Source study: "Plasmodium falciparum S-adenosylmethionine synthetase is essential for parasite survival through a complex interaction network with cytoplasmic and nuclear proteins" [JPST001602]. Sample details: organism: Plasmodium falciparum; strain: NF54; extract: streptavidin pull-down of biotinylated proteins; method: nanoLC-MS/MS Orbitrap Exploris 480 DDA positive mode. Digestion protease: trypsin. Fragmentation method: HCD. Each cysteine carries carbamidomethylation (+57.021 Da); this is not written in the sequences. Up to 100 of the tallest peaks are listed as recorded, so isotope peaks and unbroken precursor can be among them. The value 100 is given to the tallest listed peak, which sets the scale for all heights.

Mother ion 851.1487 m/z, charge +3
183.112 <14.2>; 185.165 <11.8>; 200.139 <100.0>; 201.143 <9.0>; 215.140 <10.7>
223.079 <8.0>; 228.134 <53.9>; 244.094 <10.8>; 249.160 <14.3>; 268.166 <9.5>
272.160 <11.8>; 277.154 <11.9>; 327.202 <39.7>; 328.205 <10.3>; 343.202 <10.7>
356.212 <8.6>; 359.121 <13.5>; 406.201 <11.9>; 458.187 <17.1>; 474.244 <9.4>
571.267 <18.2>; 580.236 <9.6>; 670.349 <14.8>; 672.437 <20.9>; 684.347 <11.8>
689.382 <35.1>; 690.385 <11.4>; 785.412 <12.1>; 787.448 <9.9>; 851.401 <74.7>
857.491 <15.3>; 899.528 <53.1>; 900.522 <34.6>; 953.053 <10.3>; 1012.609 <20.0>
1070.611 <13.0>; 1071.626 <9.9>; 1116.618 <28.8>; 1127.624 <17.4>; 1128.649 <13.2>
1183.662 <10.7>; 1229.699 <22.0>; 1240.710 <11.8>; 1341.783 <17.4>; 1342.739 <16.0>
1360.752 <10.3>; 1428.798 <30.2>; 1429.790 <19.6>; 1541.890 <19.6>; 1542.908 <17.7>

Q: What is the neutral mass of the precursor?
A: First m/z − 1.00728, then × 3: 2550.424 Da.

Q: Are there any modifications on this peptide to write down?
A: Nope.

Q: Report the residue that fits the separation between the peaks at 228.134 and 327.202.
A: The gap comes to 99.068. The residue that fits is valine (V), residue mass 99.068.

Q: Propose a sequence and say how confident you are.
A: NLVIDENVILSTLDIPLPSETKK
Confidence: very strong

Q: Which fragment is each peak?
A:
- 200.14: a2
- 201.14: a2 13C
- 215.14: int. TL
- 228.13: b2
- 244.09: int. EN
- 327.20: b3
- 328.21: b3 13C
- 359.12: int. DEN
- 458.19: int. DENV
- 684.35: b6
- 689.38: y6
- 690.39: y6 13C
- 899.53: y8
- 1012.61: y9
- 1127.62: y10
- 1240.71: y11
- 1341.78: y12
- 1428.80: y13
- 1429.79: y13 13C
- 1541.89: y14